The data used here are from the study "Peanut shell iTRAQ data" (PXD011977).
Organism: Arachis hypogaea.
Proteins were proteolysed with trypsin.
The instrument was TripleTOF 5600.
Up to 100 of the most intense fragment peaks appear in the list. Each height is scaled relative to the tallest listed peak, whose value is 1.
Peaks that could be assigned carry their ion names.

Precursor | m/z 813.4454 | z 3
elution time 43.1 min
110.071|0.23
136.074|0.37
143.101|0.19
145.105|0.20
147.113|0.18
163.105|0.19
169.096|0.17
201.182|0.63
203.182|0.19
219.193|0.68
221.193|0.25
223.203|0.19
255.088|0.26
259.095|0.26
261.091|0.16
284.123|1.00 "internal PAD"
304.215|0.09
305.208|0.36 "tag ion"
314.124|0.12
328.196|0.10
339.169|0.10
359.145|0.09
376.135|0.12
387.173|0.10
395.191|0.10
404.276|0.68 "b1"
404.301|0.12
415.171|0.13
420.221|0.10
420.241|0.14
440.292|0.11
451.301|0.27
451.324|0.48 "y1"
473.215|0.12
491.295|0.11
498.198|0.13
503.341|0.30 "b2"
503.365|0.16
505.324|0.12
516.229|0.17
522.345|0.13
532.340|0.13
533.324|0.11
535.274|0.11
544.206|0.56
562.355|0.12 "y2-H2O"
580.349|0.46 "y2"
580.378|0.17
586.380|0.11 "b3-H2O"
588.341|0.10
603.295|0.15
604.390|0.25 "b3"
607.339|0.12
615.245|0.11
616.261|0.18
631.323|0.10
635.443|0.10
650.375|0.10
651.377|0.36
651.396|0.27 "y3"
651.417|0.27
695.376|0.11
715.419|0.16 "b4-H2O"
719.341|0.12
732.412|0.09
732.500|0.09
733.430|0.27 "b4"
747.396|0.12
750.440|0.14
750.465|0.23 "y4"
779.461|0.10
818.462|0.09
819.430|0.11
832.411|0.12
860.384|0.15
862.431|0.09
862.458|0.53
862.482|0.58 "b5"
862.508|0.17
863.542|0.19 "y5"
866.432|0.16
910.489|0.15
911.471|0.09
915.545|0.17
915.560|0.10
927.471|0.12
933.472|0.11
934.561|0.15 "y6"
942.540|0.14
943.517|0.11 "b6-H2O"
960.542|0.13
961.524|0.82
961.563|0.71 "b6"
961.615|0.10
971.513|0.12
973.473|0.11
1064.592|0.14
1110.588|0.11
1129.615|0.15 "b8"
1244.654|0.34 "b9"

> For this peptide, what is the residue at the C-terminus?
The residue is lysine (K).

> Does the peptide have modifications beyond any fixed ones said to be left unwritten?
Yes. Present: an iTRAQ 8-plex tag on the N-terminus and an iTRAQ 8-plex tag on K17.

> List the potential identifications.
[iTRAQ8plex]-VVTEEVPADMEALVAEK[iTRAQ8plex] - 0.99

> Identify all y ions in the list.
y1, y2, y3, y4, y5 and y6.

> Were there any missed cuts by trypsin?
The peptide contains none.

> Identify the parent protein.
Elongation factor G, mitochondrial (Ahy_B06g085178, A0A444YTR5), residues 259 to 275.